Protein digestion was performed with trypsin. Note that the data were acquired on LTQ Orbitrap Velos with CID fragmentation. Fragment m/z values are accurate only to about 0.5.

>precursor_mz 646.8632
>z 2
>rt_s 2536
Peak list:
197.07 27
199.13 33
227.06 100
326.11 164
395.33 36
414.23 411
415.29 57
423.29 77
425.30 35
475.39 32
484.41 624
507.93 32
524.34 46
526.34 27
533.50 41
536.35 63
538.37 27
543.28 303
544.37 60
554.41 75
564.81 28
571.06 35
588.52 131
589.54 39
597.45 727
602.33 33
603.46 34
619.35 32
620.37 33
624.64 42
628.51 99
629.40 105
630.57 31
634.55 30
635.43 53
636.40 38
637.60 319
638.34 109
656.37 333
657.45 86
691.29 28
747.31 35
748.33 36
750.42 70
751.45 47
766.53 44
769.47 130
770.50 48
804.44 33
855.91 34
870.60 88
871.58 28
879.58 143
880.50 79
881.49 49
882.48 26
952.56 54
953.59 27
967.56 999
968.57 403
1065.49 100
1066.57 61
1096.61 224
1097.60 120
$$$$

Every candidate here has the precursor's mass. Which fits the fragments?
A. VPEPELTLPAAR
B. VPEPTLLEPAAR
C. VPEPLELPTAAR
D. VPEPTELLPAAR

Candidate B: VPEPTLLEPAAR.

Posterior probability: 0.99
Fragment ions: 414.23: y4+; 543.28: y5+; 656.37: y6+; 769.47: y7+; 870.60: y8+; 967.56: y9+; 484.41: y9++; 1096.61: y10+; 597.45: y11++; 197.07: b2+; 326.11: b3+; 423.29: b4+; 524.34: b5+; 750.42: b7+; 879.58: b8+; 526.34: y5-NH3+; 588.52: y11-H2O++; 619.35: b6-H2O+; 395.33: a4+; 637.60: precursor-H2O++; 415.29: y4+ 13C; 544.37: y5+ 13C; 657.45: y6+ 13C; 770.50: y7+ 13C; 871.58: y8+ 13C; 880.50: b8+ 13C; 968.57: y9+ 13C; 1097.60: y10+ 13C